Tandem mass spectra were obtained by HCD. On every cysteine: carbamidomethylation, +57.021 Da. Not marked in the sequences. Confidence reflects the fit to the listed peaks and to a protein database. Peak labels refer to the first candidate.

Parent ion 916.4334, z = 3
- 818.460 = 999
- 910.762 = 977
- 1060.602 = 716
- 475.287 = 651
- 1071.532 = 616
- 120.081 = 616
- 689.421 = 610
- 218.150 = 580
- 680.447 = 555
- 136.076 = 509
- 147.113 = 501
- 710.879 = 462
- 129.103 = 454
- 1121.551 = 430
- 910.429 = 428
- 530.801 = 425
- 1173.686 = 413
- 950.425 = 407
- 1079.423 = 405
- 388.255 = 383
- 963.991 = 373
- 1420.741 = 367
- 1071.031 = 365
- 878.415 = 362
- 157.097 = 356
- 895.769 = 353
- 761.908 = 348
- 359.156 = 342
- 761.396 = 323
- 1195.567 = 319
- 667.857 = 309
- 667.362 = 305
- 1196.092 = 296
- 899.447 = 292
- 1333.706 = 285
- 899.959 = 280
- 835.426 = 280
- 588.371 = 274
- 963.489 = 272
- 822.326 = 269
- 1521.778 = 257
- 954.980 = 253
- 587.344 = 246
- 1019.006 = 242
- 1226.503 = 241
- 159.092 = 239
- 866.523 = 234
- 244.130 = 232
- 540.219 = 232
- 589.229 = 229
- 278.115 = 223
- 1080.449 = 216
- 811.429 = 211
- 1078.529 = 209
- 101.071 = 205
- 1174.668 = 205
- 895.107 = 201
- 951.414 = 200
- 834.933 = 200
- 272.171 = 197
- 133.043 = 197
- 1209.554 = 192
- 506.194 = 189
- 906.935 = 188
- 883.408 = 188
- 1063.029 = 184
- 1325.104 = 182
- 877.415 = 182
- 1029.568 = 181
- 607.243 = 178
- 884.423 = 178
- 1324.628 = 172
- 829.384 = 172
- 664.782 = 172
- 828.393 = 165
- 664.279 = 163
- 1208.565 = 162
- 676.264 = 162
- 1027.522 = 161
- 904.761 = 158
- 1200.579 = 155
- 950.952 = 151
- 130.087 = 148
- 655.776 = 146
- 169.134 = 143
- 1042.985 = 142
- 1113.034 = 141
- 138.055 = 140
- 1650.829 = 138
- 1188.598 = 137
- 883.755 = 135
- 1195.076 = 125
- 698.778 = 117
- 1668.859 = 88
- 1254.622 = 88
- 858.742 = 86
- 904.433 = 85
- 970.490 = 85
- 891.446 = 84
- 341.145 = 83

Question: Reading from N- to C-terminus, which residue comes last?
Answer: N, asparagine.

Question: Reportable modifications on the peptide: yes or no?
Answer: Yes, the following: oxidation on M5.

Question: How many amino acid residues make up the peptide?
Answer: It has 25 residues.

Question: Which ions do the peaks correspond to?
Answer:
1060.602: y10
530.801: y10^2
1173.686: y11 +L
587.344: y11^2
1333.706: y12 +C
667.362: y12^2
1420.741: y13 +S
710.879: y13^2
1521.778: y14 +T
761.396: y14^2
1668.859: y15 +F
834.933: y15^2
899.447: y16^2 +E
963.489: y17^2 +Q
1027.522: y18^2 +Q
1071.031: y19^2 +S
1121.551: y20^2 +T
1195.076: y21^2 +M[Oxidation]
1324.628: y24^2 +GSD
883.408: y24^3
157.097: b2 +VG
244.130: b3 +S
359.156: b4 +D
506.194: b5 +M[Oxidation]
607.243: b6 +T
822.326: b8 +SQ
1079.423: b10 +QE
1226.503: b11 +F
1208.565: b22^2
1650.829: y15-18
954.980: y17-17^2
1019.006: y18-17^2
1113.034: y20-17^2
341.145: b4-18
589.229: b6-18
676.264: b7-18
129.103: a2
895.107: p-64^3
910.429: p-18^3
910.762: p-17^3
101.071: immonium Q
120.081: immonium F
133.043: immonium C(cam)
963.991: y17^2 13C
1071.532: y19^2 13C
1195.567: y21^2 13C

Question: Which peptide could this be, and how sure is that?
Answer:
* VGSDM[Oxidation]TSQQEFTSCLKETLSGLAKN - firm, 99%